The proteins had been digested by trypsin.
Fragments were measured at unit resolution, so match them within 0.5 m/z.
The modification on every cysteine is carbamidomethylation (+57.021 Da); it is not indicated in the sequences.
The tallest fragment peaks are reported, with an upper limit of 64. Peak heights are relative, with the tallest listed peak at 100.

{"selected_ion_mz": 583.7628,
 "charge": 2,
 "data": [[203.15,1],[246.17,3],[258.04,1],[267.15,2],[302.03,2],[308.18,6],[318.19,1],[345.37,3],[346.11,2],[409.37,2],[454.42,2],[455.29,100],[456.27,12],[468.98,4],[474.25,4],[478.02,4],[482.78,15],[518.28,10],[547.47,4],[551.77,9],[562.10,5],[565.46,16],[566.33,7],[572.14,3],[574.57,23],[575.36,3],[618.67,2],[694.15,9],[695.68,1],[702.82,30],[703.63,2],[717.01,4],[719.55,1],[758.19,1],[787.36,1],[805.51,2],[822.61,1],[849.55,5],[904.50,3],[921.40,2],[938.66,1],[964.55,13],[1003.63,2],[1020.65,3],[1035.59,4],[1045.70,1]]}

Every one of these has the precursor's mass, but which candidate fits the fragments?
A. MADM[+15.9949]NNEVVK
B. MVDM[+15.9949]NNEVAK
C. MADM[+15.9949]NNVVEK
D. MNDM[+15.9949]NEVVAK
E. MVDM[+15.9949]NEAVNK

It's A: MADM[+15.9949]NNEVVK.

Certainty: very high
Peak identities:
b2 203.15
y2 246.17
b3 318.19
y3 345.37
y8^2 482.78
y9^2 518.28
parent-H2O^2 574.57
y7 849.55
b8-NH3 904.50
y8 964.55
b9-NH3 1003.63
b9 1020.65
y9 1035.59